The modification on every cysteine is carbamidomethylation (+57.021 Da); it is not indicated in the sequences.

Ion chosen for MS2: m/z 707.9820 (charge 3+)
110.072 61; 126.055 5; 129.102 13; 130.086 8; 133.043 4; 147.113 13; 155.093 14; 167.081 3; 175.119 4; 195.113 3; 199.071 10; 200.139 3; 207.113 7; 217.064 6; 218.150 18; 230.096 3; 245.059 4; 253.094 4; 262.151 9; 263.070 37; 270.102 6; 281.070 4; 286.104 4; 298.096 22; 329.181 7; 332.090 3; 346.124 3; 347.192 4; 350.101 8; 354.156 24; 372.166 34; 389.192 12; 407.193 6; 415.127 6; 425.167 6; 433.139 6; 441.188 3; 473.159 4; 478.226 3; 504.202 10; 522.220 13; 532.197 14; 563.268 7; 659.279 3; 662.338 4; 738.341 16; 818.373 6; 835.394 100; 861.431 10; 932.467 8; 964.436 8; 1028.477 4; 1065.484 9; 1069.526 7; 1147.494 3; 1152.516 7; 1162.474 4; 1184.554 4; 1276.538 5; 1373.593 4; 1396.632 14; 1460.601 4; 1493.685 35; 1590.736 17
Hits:
1. SFHCPPPDDHAAQVSEEAK, 0.99
Modified residues: only the fixed ones
Chemical formula: C90H132N26O32S
Mass error: +0.9 ppm
Bond coverage: 13 of 18
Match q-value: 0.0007
Residues the ladder does not order: S1-H3, P7-D8, A12-Q13, S15-E16
Matched peaks:
110.072,H immonium
129.102,y1-H2O
130.086,y1-NH3
133.043,C(cam) immonium
147.113,y1
195.113,internal PP
200.139,y2-H2O
207.113,a2
218.150,y2
253.094,internal DH
270.102,internal HC-CO
298.096,internal HC
329.181,y3-H2O
346.124,internal SEE
347.192,y3
354.156,b3-H2O
372.166,b3
407.193,internal PPPD
425.167,internal PPDD
504.202,a4
522.220,internal PPPDD
532.197,b4
563.268,y5
659.279,internal PPPDDH
662.338,y6
738.341,y14-H2O++
861.431,y8
932.467,y9
1069.526,y10
1184.554,y11
1396.632,y13
1460.601,b13
1493.685,y14
1590.736,y15

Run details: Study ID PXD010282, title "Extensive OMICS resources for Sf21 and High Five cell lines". The study's record names Spodoptera frugiperda and Trichoplusia ni. Sample details: strain: Sf21; material: cells; extract: tryptic peptides, high pH reversed-phase prefractionated; method: MaxQuant Andromeda peak list, HCD FTMS. Digested with trypsin. Processing: isotope clusters collapsed and converted to charge 1; other peaks left as measured.